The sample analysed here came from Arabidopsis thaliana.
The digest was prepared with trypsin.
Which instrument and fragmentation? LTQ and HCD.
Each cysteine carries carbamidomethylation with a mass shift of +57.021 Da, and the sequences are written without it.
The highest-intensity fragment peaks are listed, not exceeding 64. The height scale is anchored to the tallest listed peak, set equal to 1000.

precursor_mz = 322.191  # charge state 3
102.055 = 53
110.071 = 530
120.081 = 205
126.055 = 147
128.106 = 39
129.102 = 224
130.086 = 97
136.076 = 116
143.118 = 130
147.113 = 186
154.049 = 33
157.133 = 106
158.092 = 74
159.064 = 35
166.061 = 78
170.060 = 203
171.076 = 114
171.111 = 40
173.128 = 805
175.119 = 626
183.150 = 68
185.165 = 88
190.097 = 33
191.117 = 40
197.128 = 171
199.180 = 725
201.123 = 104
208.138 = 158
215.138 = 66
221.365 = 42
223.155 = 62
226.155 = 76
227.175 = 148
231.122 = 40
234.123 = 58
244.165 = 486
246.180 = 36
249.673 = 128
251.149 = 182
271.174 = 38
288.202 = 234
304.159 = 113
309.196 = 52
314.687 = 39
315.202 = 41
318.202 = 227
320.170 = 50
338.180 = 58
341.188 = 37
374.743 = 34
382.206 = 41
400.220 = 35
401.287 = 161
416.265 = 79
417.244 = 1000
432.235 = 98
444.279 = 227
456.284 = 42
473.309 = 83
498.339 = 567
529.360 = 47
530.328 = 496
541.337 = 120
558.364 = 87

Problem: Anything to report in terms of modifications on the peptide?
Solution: Negative.

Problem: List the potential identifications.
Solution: ESLHPILR (99%)

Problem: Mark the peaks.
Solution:
m/z 102.055: a1
m/z 110.071: imm H
m/z 158.092: y1-NH3
m/z 175.119: y1
m/z 249.673: y4++
m/z 271.174: y2-NH3
m/z 288.202: y2
m/z 318.202: y5++
m/z 320.170: internal-SLH-H2O
m/z 338.180: internal-SLH
m/z 374.743: y6++
m/z 401.287: y3
m/z 498.339: y4